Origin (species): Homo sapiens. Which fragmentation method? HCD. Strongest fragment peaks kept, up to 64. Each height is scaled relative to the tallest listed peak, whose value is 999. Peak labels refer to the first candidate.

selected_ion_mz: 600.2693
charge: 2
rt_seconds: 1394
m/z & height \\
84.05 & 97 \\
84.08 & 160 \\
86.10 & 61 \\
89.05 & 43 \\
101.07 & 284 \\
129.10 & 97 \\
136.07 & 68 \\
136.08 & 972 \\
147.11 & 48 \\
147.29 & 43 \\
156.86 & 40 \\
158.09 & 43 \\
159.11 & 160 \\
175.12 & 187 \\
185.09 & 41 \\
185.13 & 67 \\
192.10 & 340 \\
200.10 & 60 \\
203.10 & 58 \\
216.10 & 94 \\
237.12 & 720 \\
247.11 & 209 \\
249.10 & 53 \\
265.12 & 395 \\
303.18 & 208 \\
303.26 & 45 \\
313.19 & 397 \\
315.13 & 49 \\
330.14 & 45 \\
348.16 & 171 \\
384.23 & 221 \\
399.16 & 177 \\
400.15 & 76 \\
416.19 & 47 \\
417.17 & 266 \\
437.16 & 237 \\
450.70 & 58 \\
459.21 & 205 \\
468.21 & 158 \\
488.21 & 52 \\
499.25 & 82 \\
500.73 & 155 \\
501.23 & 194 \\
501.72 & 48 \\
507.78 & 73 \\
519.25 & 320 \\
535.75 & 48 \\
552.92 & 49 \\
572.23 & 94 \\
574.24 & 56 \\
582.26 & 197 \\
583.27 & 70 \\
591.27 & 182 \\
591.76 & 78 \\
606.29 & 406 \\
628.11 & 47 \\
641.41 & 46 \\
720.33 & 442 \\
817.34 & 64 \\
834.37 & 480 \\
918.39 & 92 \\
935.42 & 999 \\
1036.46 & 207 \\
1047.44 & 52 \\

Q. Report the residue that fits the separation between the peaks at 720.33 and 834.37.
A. Peak-to-peak difference 114.04; matches asparagine (N), residue mass 114.04.

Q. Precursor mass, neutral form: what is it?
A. Neutral mass = 2 × (m/z − 1.00728) = 1198.524 Da.

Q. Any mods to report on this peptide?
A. Modifications to report: none.

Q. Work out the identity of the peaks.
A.
175.12 y1 +R
303.18 y2 +Q
519.25 y4 +SE
606.29 y5 +S
720.33 y6 +N
834.37 y7 +N
935.42 y8 +T
468.21 y8 2+
1036.46 y9 +T
265.12 b2 +YT
158.09 y1-NH3
817.34 y7-NH3
918.39 y8-NH3
459.21 y8-H2O 2+
247.11 b2-H2O
348.16 b3-H2O
237.12 a2
591.27 p-H2O 2+
591.76 p-NH3 2+
185.09 internal TT-H2O
203.10 internal TT
216.10 internal TN
330.14 internal TNN
417.17 internal TNNS
84.05 Imm-E-H2O
101.07 Imm-Q
136.08 Imm-Y

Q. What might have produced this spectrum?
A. YTTNNSSEQR
Conf.: secure

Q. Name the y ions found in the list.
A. y1, y2, y4, y5, y6, y7, y8 and y9.